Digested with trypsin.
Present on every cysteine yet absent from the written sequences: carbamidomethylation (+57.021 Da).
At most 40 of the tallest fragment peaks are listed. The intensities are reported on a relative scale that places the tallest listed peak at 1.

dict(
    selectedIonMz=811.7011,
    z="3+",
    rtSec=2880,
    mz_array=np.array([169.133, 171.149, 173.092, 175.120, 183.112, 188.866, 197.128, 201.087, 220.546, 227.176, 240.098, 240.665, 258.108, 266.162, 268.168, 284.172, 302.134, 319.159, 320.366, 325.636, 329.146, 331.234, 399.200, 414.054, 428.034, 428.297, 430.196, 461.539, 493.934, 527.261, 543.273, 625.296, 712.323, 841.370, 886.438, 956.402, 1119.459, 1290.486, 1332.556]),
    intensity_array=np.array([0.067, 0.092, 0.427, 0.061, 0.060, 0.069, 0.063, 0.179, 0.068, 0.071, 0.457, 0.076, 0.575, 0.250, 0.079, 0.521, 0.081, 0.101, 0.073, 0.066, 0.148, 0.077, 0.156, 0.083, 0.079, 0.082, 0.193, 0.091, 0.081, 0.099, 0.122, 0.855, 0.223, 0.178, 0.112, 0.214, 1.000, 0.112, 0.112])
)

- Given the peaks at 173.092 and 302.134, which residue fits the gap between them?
  The residue matching the gap of 129.042 is glutamate (E), residue mass 129.043.

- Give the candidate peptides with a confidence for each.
  TAEQILAEQCAVYDESPEDHK - 0.99

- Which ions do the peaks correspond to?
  [(173.092, "b2"), (201.087, "internal-AE"), (227.176, "internal-IL"), (240.098, "internal-EQ-H2O"), (258.108, "internal-EQ"), (266.162, "y2-H2O"), (284.172, "y2"), (302.134, "b3"), (329.146, "internal-AEQ"), (399.200, "y3"), (430.196, "b4"), (543.273, "b5"), (625.296, "y5"), (712.323, "y6"), (841.370, "y7"), (956.402, "y8"), (1119.459, "y9")]

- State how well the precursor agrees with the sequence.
  Theoretical m/z = 811.7007, thus error = +0.5 ppm.

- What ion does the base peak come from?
  m/z 1119.459 is y9: the last 9 residues (YDESPEDHK), charge 1+.